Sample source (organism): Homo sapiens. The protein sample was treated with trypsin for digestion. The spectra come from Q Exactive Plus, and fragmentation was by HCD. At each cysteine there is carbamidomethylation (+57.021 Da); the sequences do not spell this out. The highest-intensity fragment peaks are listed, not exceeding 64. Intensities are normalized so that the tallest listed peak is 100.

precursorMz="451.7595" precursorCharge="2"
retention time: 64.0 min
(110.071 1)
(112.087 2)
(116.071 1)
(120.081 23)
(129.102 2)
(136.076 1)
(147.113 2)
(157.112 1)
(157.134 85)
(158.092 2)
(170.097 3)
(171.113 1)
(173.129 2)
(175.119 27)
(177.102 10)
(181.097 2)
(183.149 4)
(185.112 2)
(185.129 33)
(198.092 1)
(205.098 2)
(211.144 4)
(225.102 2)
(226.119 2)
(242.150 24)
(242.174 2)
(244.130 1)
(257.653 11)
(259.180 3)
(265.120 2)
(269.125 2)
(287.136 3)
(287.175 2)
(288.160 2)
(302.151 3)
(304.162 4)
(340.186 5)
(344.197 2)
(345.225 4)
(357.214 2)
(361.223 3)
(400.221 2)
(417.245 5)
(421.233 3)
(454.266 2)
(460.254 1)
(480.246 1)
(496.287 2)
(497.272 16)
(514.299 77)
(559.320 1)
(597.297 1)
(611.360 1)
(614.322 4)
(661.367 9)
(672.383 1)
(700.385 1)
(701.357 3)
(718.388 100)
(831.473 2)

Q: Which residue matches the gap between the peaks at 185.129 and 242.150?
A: For a gap of 57.021, the match is glycine (G), with residue mass 57.021.

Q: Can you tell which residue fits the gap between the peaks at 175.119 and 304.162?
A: Difference 129.043, in line with glutamate (E) (residue mass 129.043).

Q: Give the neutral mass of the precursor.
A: Multiplying (m/z − 1.00728) by 2 gives a neutral mass of 901.504 Da.

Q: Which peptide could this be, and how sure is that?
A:
  ALGFPLER (prob. 99%)

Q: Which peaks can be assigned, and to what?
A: y1 (175.12), y2 (304.16), y3 (417.25), y4 (514.30), y4 2+ (257.65), y5 (661.37), y6 (718.39), y7 (831.47), b2 (185.13), b3 (242.15), y1-NH3 (158.09), y2-NH3 (287.14), y3-NH3 (400.22), y4-H2O (496.29), y4-NH3 (497.27), y6-H2O (700.39), y6-NH3 (701.36), a2 (157.13), LG internal (171.11), GF-CO internal (177.10), PL-CO internal (183.15), GF internal (205.10), PL internal (211.14), GFP internal (302.15), PLE internal (340.19), imm. R-NH3 (112.09), imm. F (120.08)

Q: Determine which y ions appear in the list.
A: y1, y2, y3, y4, y5, y6 and y7.

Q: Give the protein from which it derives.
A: Citrate synthase, mitochondrial (CS, O75390), residues 441 to 448.

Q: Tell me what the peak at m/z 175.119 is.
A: The annotation at m/z 175.119 is y1, which stands for the last residue (R), charge 1+.

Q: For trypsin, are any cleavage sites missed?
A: None were missed.